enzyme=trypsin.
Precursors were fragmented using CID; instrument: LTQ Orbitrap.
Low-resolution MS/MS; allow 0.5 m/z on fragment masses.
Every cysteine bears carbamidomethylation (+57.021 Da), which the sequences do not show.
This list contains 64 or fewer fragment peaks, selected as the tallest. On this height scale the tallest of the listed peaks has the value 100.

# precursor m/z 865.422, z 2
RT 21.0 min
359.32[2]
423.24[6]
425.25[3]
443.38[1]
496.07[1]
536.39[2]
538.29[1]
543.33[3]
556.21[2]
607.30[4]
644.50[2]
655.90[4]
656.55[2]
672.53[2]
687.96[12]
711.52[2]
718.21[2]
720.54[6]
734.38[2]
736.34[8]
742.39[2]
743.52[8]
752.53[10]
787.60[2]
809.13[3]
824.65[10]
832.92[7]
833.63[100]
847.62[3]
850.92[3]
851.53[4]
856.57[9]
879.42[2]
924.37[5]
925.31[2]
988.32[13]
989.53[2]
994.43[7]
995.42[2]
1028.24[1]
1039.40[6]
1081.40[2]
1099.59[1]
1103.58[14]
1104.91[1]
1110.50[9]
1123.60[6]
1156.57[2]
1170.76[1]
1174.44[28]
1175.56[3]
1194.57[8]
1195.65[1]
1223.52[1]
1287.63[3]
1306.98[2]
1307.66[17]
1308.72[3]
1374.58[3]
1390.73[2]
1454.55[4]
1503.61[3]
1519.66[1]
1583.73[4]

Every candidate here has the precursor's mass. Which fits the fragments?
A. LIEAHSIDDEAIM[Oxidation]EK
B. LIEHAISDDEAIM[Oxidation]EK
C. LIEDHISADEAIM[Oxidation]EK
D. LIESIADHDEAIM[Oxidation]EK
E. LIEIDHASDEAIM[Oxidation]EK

D; LIESIADHDEAIM[Oxidation]EK. b and y ions matched in the spectrum: 17 for A, 17 for B, 17 for C, 25 for D and 17 for E.

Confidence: 99%
Annotation: 423.24 -> y3, 536.39 -> y4, 607.30 -> y5, 736.34 -> y6, 988.32 -> y8, 1103.58 -> y9, 1174.44 -> y10, 1287.63 -> y11, 1374.58 -> y12, 687.96 -> y12++, 1503.61 -> y13, 752.53 -> y13++, 809.13 -> y14++, 742.39 -> b7, 879.42 -> b8, 994.43 -> b9, 1123.60 -> b10, 1194.57 -> b11, 1307.66 -> b12, 1454.55 -> b13, 1583.73 -> b14, 543.33 -> y9-H2O++, 1156.57 -> y10-H2O, 743.52 -> y13-H2O++, 425.25 -> b4-H2O, 856.57 -> parent-H2O++, 995.42 -> b9 13C, 1175.56 -> y10 13C, 1195.65 -> b11 13C, 1308.72 -> b12 13C